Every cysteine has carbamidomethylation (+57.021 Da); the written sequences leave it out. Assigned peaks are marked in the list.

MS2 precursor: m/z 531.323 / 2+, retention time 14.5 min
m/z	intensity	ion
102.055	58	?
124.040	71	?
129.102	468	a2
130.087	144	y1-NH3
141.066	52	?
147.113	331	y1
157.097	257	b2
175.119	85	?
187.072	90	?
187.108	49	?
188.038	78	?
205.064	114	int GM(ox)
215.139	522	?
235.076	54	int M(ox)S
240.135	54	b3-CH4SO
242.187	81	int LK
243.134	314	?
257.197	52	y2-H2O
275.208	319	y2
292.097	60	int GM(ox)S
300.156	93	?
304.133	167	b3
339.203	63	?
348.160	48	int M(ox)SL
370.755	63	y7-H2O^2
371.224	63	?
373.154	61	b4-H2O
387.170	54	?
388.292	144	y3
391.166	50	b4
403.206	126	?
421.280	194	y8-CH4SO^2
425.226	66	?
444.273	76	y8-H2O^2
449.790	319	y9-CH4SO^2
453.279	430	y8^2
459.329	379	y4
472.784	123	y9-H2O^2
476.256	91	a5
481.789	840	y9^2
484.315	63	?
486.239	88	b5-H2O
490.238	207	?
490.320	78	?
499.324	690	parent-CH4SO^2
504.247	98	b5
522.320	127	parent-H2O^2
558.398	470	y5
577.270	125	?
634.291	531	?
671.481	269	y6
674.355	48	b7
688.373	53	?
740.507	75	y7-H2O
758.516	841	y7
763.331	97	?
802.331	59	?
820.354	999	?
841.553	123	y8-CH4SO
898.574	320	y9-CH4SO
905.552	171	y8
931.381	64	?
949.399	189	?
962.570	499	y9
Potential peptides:
1. VGM(ox)SLVALKK: near certain, 99%
Chemical formula: C47H88N12O13S
Share of listed intensity explained: 67%
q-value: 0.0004
Precursor neutral mass: 1060.631 Da

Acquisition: Sample from Homo sapiens. Experimental condition: material: sperm; extract: acid-extracted protamines, gel bands of protamine 1 and 2. Digestion protease: trypsin. Recorded on Orbitrap Fusion Lumos.